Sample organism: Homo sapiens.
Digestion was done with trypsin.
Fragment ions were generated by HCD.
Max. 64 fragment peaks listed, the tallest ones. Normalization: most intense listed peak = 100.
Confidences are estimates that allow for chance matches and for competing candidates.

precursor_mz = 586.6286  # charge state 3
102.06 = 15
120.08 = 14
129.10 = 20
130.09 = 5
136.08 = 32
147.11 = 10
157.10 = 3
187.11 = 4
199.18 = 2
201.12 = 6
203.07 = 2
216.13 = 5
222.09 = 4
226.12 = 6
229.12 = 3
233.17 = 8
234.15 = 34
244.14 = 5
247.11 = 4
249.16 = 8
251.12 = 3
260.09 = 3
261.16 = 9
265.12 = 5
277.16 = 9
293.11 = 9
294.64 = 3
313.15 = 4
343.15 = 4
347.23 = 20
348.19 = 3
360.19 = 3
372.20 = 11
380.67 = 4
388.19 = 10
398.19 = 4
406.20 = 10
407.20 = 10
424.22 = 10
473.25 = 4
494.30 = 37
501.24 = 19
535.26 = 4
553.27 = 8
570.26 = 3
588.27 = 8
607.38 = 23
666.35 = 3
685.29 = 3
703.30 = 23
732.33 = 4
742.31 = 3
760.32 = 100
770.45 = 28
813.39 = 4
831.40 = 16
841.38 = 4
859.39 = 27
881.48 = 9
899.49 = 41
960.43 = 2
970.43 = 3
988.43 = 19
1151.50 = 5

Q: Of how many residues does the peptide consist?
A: 15 residues long.

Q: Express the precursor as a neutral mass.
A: The expression (m/z − 1.00728) × 3 evaluates to 1756.864 Da.

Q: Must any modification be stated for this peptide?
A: No, none.

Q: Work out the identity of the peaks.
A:
147.11,y1
234.15,y2
347.23,y3
494.30,y4
607.38,y5
770.45,y6
899.49,y7
244.14,b2
372.20,b3
501.24,b4
251.12,b4^2+
588.27,b5
294.64,b5^2+
703.30,b6
760.32,b7
380.67,b7^2+
859.39,b8
988.43,b9
1151.50,b10
129.10,y1-18
130.09,y1-17
216.13,y2-18
881.48,y7-18
570.26,b5-18
685.29,b6-18
343.15,b6-18^2+
742.31,b7-18
841.38,b8-18
970.43,b9-18
473.25,a4
732.33,a7
831.40,a8
960.43,a9
157.10,internal-GV
201.12,internal-IS
203.07,internal-SD
229.12,internal-VE
233.17,internal-IF-28
249.16,internal-YI-28
260.09,internal-SDG
261.16,internal-IF
265.12,internal-EY-28
277.16,internal-YI
293.11,internal-EY
348.19,internal-FIS
388.19,internal-EYI-18
406.20,internal-EYI
424.22,internal-YIF
553.27,internal-EYIF
102.06,imm E
120.08,imm F
136.08,imm Y

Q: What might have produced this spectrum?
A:
1. RSQESDGVEYIFISK [99%]

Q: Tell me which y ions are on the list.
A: y1, y2, y3, y4, y5, y6 and y7.

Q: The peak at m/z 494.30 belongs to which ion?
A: Peak m/z 494.30 -> y4: the last 4 residues (FISK), charge 1+.

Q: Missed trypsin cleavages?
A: The chain stayed uncut after R1, which makes 1.